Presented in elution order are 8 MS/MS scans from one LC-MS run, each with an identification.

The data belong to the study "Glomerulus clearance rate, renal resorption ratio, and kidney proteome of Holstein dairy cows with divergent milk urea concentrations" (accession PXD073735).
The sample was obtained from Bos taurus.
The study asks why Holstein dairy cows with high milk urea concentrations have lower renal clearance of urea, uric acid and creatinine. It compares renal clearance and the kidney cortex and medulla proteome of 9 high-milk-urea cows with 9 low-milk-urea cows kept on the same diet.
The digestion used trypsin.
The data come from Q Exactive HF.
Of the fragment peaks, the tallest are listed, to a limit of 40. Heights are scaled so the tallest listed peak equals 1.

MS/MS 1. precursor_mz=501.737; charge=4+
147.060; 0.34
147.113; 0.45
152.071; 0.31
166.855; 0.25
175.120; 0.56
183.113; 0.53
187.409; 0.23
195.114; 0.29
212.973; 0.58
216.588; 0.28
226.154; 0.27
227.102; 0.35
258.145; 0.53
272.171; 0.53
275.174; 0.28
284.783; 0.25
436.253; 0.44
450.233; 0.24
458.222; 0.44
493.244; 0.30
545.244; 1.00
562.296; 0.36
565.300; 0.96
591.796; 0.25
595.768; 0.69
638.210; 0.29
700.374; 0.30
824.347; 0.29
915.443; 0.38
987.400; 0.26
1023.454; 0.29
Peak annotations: y1 +K 147.11, y2 +Q 275.17, y4 +C(+71.04)L 562.30, y7 +SEH 915.44, y7++ 458.22, y8++ +C(+71.04) 545.24, y9++ +T 595.77, y2-NH3 258.15, b4-H2O 436.25, b5-H2O 565.30, int KP 226.15, int PE 227.10
Ranking: {"EVKPEETTC(+71.04)SEHC(+71.04)LQK with an M+1 precursor": "90%"}
Molecular formula: C82H135N23O31S2
Bond coverage: 6 of 15
Source protein: Mitochondrial import inner membrane translocase subunit Tim9 (TIMM9, Q2KIV2)
Organism: Bos taurus

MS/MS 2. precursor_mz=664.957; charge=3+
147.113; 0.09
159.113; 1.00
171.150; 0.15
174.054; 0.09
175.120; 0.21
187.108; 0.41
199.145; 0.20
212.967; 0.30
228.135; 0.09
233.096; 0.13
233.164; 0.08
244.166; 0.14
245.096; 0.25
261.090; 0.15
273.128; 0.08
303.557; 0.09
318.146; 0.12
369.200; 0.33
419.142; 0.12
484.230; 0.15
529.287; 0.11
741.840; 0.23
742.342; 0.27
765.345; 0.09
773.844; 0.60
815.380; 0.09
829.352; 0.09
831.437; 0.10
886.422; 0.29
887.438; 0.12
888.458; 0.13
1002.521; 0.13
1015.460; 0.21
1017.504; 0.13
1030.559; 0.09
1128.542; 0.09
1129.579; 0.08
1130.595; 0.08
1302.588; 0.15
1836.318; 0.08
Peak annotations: y1 +R 175.12, y3 +GH 369.20, y4 +D 484.23, y6 +W(+31.99)L 815.38, y7 +A 886.42, y8 +E 1015.46, y9 +L 1128.54, y10 +C(+71.04) 1302.59, y12++ +PM(+15.99) 773.84, b2 +SV 187.11, b3 +M 318.15, y12-CH4SO++ 741.84, y13-H2O++ 829.35, a2 159.11, int ME-CO 233.10, int PM(+15.99) 245.10, int ME 261.09, int PM(+15.99)C(+71.04) 419.14, y12-CH4SO++ M+1 742.34
Ranking: {"SVMEPM(+15.99)C(+71.04)LEAW(+31.99)LDGHR": "85%", "something unlisted": "15%"}
Molecular formula: C83H129N23O28S3
Bond coverage: 11 of 15
Source protein: 3-hydroxyanthranilate 3,4-dioxygenase (HAAO, Q0VCA8)
Organism: Bos taurus

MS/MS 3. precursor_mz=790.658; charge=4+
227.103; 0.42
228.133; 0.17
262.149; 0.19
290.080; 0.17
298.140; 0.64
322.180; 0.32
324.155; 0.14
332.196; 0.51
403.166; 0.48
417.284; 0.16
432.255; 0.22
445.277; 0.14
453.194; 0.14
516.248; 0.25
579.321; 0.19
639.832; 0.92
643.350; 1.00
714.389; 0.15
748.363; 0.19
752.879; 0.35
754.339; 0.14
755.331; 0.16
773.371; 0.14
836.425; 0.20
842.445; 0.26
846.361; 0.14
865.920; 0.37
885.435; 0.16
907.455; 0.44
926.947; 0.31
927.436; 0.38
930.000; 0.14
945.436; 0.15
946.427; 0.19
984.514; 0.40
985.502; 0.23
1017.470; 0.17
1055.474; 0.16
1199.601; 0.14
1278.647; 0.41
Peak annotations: y6 643.35, y6++ 322.18, y7 +A 714.39, y9 +GA 842.45, y15 1278.65, y15++ 639.83, y17++ +PE 752.88, y19++ +PE 865.92, b3 +LAF 332.20, b4 +L 445.28, a4 417.28, int PPE 324.16, int PEPE 453.19
Ranking: {"LAFLPPEPTYSLVPEPEPGPGGAGAAPSGNLR with an M+1 precursor": "90%"}
Molecular formula: C144H220N36O44
Bond coverage: 8 of 31
Source protein: Alpha/beta hydrolase domain-containing protein 17A (ABHD17A, Q2HJ19)
Organism: Bos taurus

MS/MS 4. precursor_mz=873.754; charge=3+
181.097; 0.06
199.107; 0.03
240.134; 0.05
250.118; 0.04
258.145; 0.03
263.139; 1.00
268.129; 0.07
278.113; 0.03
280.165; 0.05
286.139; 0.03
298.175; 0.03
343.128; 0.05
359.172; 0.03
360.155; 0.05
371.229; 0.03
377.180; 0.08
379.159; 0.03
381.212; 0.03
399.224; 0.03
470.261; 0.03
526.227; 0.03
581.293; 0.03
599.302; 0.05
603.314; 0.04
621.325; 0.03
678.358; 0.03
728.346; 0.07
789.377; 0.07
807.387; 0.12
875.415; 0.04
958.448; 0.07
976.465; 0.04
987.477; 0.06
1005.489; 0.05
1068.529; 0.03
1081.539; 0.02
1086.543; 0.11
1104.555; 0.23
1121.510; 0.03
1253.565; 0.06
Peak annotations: y2 +PF 263.14, y3 +N 377.18, b2 +EK 258.15, b5 +YSI 621.33, b7 +GE 807.39, b9 +PT 1005.49, b10 +V 1104.56, y3-H2O 359.17, y3-NH3 360.16, b2-H2O 240.13, b5-H2O 603.31, b7-H2O 789.38, b9-H2O 987.48, b10-H2O 1086.54, int PT-H2O 181.10, int PT 199.11, int YN-CO 250.12, int PST-H2O 268.13, int YN 278.11, int PTV-H2O 280.17, int PST 286.14, int PTV 298.18, int TYN 379.16, int PSTI 399.22, int PSTIA 470.26, int FTYN 526.23, int PSTIAE 599.30
Ranking: {"EKYSIGEPTVPSTIAEEFTYNPF": "90%"}
Molecular formula: C121H175N25O40
Bond coverage: 7 of 22
Source protein: Hydroxyacylglutathione hydrolase, mitochondrial (HAGH, Q3B7M2)
Organism: Bos taurus
Peptide ends: one end was not made by the enzyme

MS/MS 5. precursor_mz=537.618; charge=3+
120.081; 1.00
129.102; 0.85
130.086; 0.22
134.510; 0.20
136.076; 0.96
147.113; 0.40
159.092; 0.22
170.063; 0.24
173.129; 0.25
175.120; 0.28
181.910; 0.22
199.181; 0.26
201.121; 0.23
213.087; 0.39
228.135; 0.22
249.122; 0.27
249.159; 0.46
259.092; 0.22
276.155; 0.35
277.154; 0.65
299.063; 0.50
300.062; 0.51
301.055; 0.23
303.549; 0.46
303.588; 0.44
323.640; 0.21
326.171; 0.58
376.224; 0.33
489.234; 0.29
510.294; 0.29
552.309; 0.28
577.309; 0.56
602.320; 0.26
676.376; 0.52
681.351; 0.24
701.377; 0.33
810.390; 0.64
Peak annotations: y1 +K 147.11, y2 +E 276.16, y4 +YI 552.31, y5 +E 681.35, y6 +E 810.39, b2 +YL 277.15, b3 +V 376.22, b6 +PDL 701.38, y1-H2O 129.10, y1-NH3 130.09, a2 249.16, int PDL 326.17, immonium Y 136.08
Ranking: {"YLVPDLVEEYIEK with an M+1 precursor": "99%"}
Molecular formula: C76H116N14O24
Bond coverage: 8 of 12
Source protein: Nicotinamide/nicotinic acid mononucleotide adenylyltransferase 1 (NMNAT1, Q0VD50)
Organism: Bos taurus

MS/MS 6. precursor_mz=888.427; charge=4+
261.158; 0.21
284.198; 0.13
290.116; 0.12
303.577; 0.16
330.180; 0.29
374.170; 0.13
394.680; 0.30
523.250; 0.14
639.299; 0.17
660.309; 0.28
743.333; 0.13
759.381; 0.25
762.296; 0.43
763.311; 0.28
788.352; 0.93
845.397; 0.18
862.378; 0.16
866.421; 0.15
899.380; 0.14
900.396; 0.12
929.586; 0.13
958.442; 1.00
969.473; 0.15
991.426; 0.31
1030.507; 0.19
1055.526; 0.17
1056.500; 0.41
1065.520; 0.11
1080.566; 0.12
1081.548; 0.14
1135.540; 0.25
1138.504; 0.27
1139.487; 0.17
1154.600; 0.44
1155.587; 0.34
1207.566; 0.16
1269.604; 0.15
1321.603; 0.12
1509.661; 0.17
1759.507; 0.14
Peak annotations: y4 523.25, y5 +H 660.31, y6 +V 759.38, y10 1154.60, y11 +D 1269.60, y15++ 845.40, y17++ +PE 958.44, y17+++ 639.30, y19++ +PV 1056.50, b2 +IF 261.16, b6 763.31, b7 +V 862.38, b8 +E 991.43, b9 +F 1138.50, y8-NH3 969.47, int PEF 374.17
Ranking: {"IFEEDEVEFISVPVPEFADSDPANIVHDFNK with an M+2 precursor": "90%"}
Molecular formula: C162H234N36O54
Bond coverage: 13 of 30
Source protein: Integral membrane protein 2B (ITM2B, Q3T0P7)
Organism: Bos taurus

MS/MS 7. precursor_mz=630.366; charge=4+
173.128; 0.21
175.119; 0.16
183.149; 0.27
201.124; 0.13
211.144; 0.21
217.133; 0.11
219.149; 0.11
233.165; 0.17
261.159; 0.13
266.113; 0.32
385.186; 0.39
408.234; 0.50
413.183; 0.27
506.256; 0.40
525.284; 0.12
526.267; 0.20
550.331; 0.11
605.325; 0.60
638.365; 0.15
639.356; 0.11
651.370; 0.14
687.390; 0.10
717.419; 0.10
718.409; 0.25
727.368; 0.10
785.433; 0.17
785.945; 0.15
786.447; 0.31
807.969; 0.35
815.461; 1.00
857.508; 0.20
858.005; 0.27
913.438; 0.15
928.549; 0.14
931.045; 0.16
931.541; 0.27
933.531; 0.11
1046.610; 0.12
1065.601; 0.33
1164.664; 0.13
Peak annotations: y1 +R 175.12, y4 +TTE 506.26, y5 +V 605.33, y6 +L 718.41, y7 +P 815.46, y7++ 408.23, y8 +I 928.55, y9 +H 1065.60, y10 +V 1164.66, y11++ +H 651.37, y14++ +SLL 807.97, y15++ +V 857.51, y16++ +F 931.05, b3-NH3 266.11, b4-NH3 413.18, b5-H2O 525.28, b5-NH3 526.27, b6-H2O 638.37, b6-NH3 639.36, b7-H2O 785.43, b13-H2O++ 717.42, b14-H2O++ 785.95, b14-NH3++ 786.45, int SL-CO 173.13, int IP-CO 183.15, int SL 201.12, int IP 211.14, int FL-CO 233.17, int FL 261.16, y15++ M+1 858.01, y16++ M+1 931.54
Ranking: {"QGPFLLFVSLLHVHIPLVTTER with an M+2 precursor": "99%"}
Molecular formula: C120H190N30O29
Bond coverage: 12 of 21
Source protein: Sulfatase N-terminal domain-containing protein (LOC516494, A0ABI0NMJ8)
Organism: Bos taurus

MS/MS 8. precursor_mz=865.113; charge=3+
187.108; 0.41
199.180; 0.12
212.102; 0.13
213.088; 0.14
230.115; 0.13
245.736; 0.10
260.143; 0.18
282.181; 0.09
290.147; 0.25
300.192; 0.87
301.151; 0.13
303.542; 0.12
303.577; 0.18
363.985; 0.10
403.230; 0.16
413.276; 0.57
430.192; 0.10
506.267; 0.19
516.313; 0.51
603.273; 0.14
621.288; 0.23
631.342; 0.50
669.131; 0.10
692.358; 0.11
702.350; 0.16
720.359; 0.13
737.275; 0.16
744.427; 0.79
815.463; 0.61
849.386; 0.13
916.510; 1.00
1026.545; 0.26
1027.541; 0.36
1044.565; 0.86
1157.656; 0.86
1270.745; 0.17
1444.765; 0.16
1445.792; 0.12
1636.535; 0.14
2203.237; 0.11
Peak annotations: y2 +DR 290.15, y3 +L 403.23, y4 +L 516.31, y5 +D 631.34, y6 +L 744.43, y7 +A 815.46, y8 +T 916.51, y9 +Q 1044.57, y10 +L 1157.66, y11 +I 1270.75, y12 +C(+71.04) 1444.77, b2 +SV 187.11, b3 +L 300.19, b4 +L 413.28, b6 +C(+47.98)G 621.29, b7 +V 720.36, y9-NH3 1027.54, b3-H2O 282.18, b6-H2O 603.27, b7-H2O 702.35, int TQ-H2O 212.10, int TQ 230.12, int TQA 301.15, int ETQA 430.19
Ranking: {"SVLLC(+47.98)GVETQAC(+71.04)ILQTALDLLDR": "85%", "something unlisted": "15%"}
Molecular formula: C109H189N29O39S2
Bond coverage: 16 of 22
Source protein: Isochorismatase domain-containing protein 2 (ISOC2, Q32KX0)
Organism: Bos taurus